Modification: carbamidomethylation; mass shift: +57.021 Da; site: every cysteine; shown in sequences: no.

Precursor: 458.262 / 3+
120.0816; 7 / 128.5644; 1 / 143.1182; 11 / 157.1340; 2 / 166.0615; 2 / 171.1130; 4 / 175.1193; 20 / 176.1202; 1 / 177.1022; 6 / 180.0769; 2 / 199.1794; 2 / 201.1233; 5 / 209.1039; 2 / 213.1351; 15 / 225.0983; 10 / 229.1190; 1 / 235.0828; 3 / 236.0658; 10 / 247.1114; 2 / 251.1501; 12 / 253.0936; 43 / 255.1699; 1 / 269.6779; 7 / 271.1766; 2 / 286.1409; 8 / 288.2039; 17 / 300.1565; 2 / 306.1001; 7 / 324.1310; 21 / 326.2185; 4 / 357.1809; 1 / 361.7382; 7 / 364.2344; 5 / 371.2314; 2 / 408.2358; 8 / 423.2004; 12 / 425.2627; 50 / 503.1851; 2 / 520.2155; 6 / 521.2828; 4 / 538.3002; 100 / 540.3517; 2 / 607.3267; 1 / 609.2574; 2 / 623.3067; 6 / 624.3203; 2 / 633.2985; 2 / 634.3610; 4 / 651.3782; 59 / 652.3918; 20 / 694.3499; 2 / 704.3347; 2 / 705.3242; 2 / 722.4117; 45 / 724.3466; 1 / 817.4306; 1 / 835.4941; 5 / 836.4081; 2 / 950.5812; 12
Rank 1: DHAVDIALLHLR, probability 99%
Modifications: none
Backbone bonds with an ion: 9 of 11
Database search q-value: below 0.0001
From protein: Acetyltransferase, GNAT family (BruAb1_1881, Q57AZ1)
Order not shown by the fragments: D1-H2, D5-I6
Marked peaks: 143.1182 is internal AV-CO, 171.1130 is internal AV, 175.1193 is y1, 201.1233 is internal DI-CO, 209.1039 is internal HA, 213.1351 is y3++, 225.0983 is a2, 229.1190 is internal DI, 235.0828 is b2-H2O, 251.1501 is internal LH, 253.0936 is b2, 269.6779 is y4++, 271.1766 is y2-NH3, 286.1409 is internal AVD, 288.2039 is y2, 300.1565 is internal DIA, 324.1310 is b3, 326.2185 is y5++, 361.7382 is y6++, 364.2344 is internal LLH, 408.2358 is y3-NH3, 423.2004 is b4, 425.2627 is y3, 520.2155 is b5-H2O, 633.2985 is b6-H2O, 704.3347 is b7-H2O, 950.5812 is y8

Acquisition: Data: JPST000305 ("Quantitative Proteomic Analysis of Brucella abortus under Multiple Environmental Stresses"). This sample is of Brucella abortus origin. Recorded for this sample: strain: 104-M; material: cells. Digestion protease: trypsin. MS/MS acquired on Q Exactive.